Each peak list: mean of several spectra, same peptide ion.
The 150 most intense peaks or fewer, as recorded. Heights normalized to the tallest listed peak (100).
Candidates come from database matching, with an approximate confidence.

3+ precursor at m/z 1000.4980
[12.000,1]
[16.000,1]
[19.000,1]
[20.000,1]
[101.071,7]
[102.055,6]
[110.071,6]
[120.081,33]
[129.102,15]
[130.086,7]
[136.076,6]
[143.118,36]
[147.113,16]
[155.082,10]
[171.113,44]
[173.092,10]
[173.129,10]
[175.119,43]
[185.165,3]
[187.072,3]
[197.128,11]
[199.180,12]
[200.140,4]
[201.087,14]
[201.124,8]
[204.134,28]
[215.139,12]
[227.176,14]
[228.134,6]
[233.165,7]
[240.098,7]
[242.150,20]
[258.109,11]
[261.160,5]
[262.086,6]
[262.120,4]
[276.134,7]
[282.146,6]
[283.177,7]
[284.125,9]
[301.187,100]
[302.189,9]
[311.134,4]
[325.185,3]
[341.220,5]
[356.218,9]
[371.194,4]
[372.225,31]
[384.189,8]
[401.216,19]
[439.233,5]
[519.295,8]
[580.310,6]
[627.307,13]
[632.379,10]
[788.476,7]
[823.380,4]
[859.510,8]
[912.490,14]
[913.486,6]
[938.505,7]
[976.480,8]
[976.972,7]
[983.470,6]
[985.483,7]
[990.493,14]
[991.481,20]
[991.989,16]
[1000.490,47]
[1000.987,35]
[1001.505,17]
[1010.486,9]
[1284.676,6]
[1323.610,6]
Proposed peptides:
1) AVAEGANM[+15.9949]PTTIEATELFQQAGVLFAPGK with a sodium ion in place of a proton (+21.982 Da); the site is not settled: 0.90
From protein: NADP-specific glutamate dehydrogenase (gdhA, P00370)
Position in protein: 342-370
Species: Escherichia coli
Peak identities: y1 +K (147.113), y2 +G (204.134), y3 +P (301.187), y4 +A (372.225), y5 +F (519.295), y6 +L (632.379), y8 +GV (788.476), y9 +A (859.510), b2 +AV (171.113), b3 +A (242.150), y1-H2O (129.102), y1-NH3 (130.086), y3-H2O (283.177), a2 (143.118), precursor+++ (1000.490), internal PG (155.082), internal AT (173.092), internal TI-H2O (197.128), internal EA (201.087), internal TI (215.139), internal AGV (228.134), internal LF-CO (233.165), internal LF (261.160), internal NM[+15.9949] (262.086), internal FQ (276.134), internal AGVL (341.220), immonium Q (101.071), immonium E (102.055), immonium F (120.081), y3 iso1 (302.189)

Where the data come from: Species of origin: Escherichia coli. Fragmentation by HCD.